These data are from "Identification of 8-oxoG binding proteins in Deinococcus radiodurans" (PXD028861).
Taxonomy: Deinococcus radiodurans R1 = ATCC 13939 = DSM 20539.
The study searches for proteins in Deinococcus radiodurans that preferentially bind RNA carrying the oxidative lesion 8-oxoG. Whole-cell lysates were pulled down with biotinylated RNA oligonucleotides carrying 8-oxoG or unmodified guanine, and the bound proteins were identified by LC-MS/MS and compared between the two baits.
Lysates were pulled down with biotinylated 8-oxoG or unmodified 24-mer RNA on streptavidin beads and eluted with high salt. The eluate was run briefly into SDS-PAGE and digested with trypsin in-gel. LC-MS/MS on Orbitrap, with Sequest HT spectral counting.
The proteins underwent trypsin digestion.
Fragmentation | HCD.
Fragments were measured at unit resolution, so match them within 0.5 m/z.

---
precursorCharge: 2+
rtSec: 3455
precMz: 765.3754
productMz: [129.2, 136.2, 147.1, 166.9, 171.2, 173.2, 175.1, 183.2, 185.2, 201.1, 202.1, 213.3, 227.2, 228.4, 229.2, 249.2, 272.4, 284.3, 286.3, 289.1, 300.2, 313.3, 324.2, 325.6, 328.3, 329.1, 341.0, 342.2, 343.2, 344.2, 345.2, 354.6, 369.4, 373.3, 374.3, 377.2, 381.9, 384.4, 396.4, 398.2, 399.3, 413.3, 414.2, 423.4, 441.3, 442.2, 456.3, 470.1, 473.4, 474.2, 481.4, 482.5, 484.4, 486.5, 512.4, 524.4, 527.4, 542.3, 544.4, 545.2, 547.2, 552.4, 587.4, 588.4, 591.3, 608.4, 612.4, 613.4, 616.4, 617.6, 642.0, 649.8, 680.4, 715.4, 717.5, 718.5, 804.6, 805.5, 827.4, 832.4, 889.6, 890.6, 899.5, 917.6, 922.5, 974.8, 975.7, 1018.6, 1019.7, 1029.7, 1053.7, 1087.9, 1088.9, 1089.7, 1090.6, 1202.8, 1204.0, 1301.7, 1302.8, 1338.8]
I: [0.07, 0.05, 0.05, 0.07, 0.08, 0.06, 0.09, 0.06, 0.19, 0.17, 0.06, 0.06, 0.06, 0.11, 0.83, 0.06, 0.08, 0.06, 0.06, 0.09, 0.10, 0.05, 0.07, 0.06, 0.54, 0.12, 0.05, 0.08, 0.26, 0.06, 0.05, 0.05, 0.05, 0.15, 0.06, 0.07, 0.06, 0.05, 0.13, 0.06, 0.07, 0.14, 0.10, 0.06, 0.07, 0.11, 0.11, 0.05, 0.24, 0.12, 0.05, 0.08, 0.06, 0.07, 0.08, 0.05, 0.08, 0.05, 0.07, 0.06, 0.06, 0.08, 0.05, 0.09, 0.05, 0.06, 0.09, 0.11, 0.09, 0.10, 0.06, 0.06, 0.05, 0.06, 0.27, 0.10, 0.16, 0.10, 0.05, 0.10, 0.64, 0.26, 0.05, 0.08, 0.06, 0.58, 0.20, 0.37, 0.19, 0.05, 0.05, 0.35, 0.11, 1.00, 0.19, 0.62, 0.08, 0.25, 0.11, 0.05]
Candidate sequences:
1) VEVIAEGDEDALNR: confident
Mods: none; Calculated monoisotopic mass: 1528.7369 Da; Precursor error: -0.4 ppm; Matched intensity: 50%; Backbone bonds with an ion: 9 of 13; From protein: Acylphosphatase (acyP, Q9RVU3); Position in protein: 41-54; Species: Deinococcus radiodurans; Order taken from the database: V1-E2, A11-R14
Fragment assignments:
229.2,b2
272.4,y2-NH3
300.2,a3
328.3,b3
384.4,y3-H2O
423.4,b4-H2O
441.3,b4
473.4,y4
484.4,a5
512.4,b5
588.4,y5
613.4,a6
680.4,b7-H2O
717.5,y6
718.5,y6 iso1
832.4,y7
889.6,y8
890.6,y8 iso1
1018.6,y9
1019.7,y9 iso1
1089.7,y10
1090.6,y10 iso1
1202.8,y11
1204.0,y11 iso1
1301.7,y12
1302.8,y12 iso1
1338.8,b13-NH3